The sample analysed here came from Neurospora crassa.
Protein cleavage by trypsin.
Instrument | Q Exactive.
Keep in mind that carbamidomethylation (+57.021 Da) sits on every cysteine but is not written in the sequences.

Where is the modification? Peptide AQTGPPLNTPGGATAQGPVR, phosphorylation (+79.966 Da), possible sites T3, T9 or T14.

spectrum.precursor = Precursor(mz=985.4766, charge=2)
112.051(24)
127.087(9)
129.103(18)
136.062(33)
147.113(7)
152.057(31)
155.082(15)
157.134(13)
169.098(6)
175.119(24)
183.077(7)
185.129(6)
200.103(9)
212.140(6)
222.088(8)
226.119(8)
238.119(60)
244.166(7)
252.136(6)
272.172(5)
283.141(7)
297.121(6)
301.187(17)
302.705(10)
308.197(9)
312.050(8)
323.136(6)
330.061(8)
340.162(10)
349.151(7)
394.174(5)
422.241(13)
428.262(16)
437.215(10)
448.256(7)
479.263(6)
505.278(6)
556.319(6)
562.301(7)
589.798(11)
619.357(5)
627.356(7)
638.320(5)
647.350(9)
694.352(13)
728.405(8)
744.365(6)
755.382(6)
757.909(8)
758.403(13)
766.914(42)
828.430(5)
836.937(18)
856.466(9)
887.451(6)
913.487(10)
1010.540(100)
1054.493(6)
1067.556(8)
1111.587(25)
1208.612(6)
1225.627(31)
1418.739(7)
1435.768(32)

A fit to y16++ at 766.914, y13 at 1225.627 and y15 at 1435.768 is obtained with T3 and not with T9. Compatible with y16++ at 766.914, y11 at 1010.540 and y15 at 1435.768: T3. Not compatible: T14. The position is T3, as in AQT[Phospho]GPPLNTPGGATAQGPVR.

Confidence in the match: 99%
Peak assignments:
y11: 1010.54
y16++: 766.91
y15: 1435.77
y13: 1225.63
y12: 1111.59
y1: 175.12
y18-H3PO4++: 836.94
y4: 428.26
internal-GP: 155.08
y16-NH3++: 758.40
internal-PPLN: 422.24
b5-H3PO4: 437.22
b4-H3PO4: 340.16
y10: 913.49
internal-PPL: 308.20
internal-GP-CO: 127.09
b2: 200.10
b7-H3PO4: 647.35
y9: 856.47
y7: 728.41
y16-H2O++: 757.91
y6: 627.36
b3-H3PO4: 283.14
b2-NH3: 183.08
y15-NH3: 1418.74
y13-NH3: 1208.61
y5: 556.32
internal-GPP: 252.14